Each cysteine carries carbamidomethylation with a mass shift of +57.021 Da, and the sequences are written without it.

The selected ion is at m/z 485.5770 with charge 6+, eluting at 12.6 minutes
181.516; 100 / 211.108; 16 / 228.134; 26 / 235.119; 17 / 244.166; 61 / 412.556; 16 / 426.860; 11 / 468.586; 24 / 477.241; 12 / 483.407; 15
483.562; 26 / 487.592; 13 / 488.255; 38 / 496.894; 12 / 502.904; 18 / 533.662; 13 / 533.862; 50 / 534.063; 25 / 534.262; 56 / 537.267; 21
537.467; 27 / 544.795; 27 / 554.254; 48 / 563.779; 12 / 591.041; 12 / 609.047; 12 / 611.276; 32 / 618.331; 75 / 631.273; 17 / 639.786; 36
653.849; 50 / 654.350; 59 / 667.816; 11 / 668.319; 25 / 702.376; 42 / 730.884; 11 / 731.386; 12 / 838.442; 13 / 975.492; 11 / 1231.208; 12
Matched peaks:
- 211.108: b2-17
- 228.134: b2
- 235.119: PH internal
- 244.166: y2
- 412.556: y10^3+
- 468.586: y12^3+
- 483.562: b14^3+
- 487.592: y13^3+
- 488.255: y8^2+
- 537.267: b10-18^2+
- 544.795: y9^2+
- 618.331: y10^2+
- 653.849: y11^2+
- 654.350: y11^2+ iso1
- 667.816: b13^2+
- 702.376: y12^2+
- 730.884: y13^2+
- 731.386: y13^2+ iso1
- 838.442: y7
- 975.492: y8
Best match: VQPHATM(ox)GRPDGANGPAFLHAHEKEPK [90%]
Chemical formula: C126H194N40O38S; Precursor error: -0.5 ppm; Backbone bonds with an ion: 10 of 26; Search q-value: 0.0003; Residues the ladder does not order: V1-Q2, P3-A13, A21-E25, P26-K27

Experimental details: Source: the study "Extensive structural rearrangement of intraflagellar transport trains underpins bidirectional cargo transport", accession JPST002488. Sample organism: Chlamydomonas reinhardtii. Sample conditions: strain: CC-4422 (dhc1b-3, mt+); genotype: dhc1b-3 temperature-sensitive dynein-2 heavy chain mutant; material: cilia; treatment: 34 °C for 10 hours, in situ DSSO cross-linking; medium: Tris-acetate-phosphate (TAP); extract: DSSO cross-linked peptides, size exclusion chromatography fraction; fraction: SEC B2. Protease: trypsin. These spectra were measured on Orbitrap Eclipse.